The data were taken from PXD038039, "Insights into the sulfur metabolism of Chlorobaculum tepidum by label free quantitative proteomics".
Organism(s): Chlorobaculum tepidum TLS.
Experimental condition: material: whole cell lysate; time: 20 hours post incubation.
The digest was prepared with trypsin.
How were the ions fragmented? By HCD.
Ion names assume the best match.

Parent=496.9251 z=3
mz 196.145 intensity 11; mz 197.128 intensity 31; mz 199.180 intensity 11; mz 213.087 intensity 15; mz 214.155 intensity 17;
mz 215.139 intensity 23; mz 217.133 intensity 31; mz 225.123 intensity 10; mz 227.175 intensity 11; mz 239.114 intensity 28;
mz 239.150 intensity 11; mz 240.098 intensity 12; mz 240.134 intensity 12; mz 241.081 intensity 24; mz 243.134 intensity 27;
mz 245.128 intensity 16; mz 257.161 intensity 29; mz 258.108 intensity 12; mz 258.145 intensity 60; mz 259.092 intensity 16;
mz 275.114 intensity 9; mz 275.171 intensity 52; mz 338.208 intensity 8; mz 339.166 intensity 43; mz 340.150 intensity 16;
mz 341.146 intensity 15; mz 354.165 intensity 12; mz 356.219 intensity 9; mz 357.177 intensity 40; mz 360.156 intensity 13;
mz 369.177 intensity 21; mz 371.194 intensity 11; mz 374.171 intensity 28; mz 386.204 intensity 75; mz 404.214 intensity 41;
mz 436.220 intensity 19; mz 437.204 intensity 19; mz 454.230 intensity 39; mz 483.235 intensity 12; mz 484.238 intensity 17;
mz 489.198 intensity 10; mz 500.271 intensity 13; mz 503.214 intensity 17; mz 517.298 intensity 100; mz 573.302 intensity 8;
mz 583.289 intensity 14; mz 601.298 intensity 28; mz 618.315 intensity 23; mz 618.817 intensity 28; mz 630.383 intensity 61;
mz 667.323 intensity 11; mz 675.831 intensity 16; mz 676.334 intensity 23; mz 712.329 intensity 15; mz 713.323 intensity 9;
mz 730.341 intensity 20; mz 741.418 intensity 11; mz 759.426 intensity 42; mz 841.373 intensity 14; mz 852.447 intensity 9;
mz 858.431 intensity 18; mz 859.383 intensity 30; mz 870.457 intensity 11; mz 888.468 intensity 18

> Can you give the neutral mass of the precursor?
By the relation M = (m/z − 1.00728) × 3, M is 1487.753 Da.

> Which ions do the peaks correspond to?
275.171  y_2+ +QK
404.214  y_3+ +E
517.298  y_4+ +L
630.383  y_5+ +I
759.426  y_6+ +E
888.468  y_7+ +E
357.177  b_3+ +QID
454.230  b_4+ +P
601.298  b_5+ +F
730.341  b_6+ +E
859.383  b_7+ +E
257.161  y_2-H2O+
258.145  y_2-NH3+
386.204  y_3-H2O+
500.271  y_4-NH3+
741.418  y_6-H2O+
870.457  y_7-H2O+
225.123  b_2-NH3+
339.166  b_3-H2O+
340.150  b_3-NH3+
436.220  b_4-H2O+
437.204  b_4-NH3+
583.289  b_5-H2O+
712.329  b_6-H2O+
841.373  b_7-H2O+
214.155  a_2+
573.302  a_5+
199.180  int IL-CO
213.087  int DP
215.139  int EI-CO
217.133  int PF-CO
227.175  int IL
240.098  int EQ-H2O
241.081  int EE-H2O
243.134  int EI
245.128  int PF
258.108  int EQ
259.092  int EE
338.208  int EIL-H2O
356.219  int EIL
360.156  int DPF
371.194  int LEQ
374.171  int PFE
489.198  int DPFE
503.214  int PFEE

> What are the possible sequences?
QIDPFEEILEQK, probability 99%

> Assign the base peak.
m/z 517.298: y_4+, the last 4 residues (LEQK), charge 1+.